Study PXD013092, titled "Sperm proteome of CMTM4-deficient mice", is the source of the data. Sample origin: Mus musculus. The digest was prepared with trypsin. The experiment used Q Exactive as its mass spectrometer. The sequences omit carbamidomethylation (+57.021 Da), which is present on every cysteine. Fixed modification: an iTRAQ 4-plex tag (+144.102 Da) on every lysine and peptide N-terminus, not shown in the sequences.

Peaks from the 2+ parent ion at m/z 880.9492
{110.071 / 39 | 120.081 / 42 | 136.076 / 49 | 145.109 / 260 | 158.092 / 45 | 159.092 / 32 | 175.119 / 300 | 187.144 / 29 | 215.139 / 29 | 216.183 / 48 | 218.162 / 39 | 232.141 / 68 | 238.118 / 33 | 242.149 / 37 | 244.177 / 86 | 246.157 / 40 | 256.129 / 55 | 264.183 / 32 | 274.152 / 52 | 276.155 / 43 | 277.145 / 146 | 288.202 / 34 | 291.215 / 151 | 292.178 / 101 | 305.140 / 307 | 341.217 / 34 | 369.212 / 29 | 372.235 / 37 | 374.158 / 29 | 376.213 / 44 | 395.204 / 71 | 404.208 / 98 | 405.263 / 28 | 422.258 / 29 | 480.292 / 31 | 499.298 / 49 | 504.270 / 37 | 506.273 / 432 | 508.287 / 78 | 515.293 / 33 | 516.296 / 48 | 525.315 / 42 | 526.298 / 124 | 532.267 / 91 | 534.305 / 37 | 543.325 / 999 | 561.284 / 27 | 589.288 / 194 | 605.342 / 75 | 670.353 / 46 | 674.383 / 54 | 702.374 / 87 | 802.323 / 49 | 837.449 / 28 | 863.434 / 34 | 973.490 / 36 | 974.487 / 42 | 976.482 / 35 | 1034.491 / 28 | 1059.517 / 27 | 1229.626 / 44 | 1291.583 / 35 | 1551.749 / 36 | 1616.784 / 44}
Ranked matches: {"CVQGILQCDPGTIR": "99%"}
Modifications: only the fixed ones | Calculated mass: 1759.8831 Da | Intensity explained: 57% | Bonds covered: 8 of 13 | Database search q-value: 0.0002 | Protein's organism: Mus musculus | Measured neutral mass: 1759.884 Da | Residues whose order the peaks leave open: L6-D9, P10-T12
Interpreted peaks: {"cleaved tag": 145.109, "y1-NH3": 158.092, "y1": 175.119, "internal-TI-CO": 187.144, "internal-TI": 215.139, "internal-PGT-H2O": 238.118, "internal-LQ": 242.149, "internal-PGT": 256.129, "a1": 277.145, "y2": 288.202, "b1": 305.140, "internal-PGTI": 369.212, "a2": 376.213, "b2": 404.208, "a3": 504.270, "y5-H2O": 525.315, "y5-NH3": 526.298, "b3": 532.267, "y5": 543.325, "b4": 589.288, "b5": 702.374, "y9": 1059.517, "y11": 1229.626}